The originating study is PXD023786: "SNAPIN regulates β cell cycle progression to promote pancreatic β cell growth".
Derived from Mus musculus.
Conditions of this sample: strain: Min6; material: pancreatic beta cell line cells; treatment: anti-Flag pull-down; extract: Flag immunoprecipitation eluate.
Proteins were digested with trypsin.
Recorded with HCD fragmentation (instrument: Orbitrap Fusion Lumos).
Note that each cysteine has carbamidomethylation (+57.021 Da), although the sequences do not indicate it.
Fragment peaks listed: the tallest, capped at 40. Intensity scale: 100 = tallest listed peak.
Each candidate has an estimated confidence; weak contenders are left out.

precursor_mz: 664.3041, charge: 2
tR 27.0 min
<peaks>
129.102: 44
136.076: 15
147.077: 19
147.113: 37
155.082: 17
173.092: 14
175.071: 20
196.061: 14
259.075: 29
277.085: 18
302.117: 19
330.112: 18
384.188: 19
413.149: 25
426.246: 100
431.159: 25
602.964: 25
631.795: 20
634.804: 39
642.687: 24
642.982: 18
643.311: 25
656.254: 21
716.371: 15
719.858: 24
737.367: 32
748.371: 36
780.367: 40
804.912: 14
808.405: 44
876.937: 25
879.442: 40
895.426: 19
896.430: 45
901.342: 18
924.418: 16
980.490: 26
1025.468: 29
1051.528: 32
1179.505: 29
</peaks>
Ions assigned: 147.113 y_1, 737.367 y_7, 808.405 y_8, 879.442 y_9, 980.490 y_10, 1051.528 y_11, 277.085 b_2, 129.102 y_1-18, 259.075 b_2-18, 330.112 b_3-18, 431.159 b_4-18
Best candidate: EM[Oxidation]ATAASSSSLEK
Posterior probability: 99%
Modifications: oxidation on M2; Formula: C52H90N14O24S; Precursor mass error: -2.8 ppm; Intensity explained: 32%; Residues whose order the peaks leave open: E1-M2, S7-E12